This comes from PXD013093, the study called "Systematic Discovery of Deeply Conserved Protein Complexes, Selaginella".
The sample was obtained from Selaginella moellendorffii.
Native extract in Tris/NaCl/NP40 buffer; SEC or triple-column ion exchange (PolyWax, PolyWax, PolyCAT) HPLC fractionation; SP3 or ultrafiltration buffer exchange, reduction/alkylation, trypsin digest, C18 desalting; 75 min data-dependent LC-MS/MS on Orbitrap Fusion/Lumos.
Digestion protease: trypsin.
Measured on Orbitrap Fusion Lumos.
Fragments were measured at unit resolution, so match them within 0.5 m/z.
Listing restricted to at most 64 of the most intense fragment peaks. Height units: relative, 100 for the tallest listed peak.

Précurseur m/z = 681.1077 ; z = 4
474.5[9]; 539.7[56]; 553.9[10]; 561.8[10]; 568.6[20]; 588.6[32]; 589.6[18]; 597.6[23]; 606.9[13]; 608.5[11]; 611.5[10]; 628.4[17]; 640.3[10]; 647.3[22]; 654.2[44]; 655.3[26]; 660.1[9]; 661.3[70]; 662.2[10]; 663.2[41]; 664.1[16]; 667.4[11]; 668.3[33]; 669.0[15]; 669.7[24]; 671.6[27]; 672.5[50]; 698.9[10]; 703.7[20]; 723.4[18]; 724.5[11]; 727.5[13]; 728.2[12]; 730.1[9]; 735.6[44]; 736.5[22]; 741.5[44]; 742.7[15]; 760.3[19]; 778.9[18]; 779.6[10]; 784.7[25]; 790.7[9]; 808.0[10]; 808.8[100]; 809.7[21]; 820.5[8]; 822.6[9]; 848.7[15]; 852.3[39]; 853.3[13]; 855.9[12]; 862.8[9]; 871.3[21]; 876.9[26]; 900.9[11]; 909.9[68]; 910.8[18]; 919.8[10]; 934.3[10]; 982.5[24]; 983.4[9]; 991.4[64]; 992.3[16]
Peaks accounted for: y6 at 667.4 | y12++ at 703.7 | y14++ at 808.8 | y15++ at 852.3 | y16++ at 909.9 | y17++ at 991.4 | y17+++ at 661.3 | b5 at 628.4 | b6 at 741.5
Interpretation: QEIQEIYDSPLLDLLFHGAQVHR
Conf.: near certain
Other possibilities: none in contention
Monoisotopic mass: 2720.3922 Da
Precursor error: +3.5 ppm
Explained intensity: 30%
Bond coverage: 7 of 22
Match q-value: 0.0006
Order not fixed by the main ion series: Q1-E5, P10-L11, L12-H17, G18-R23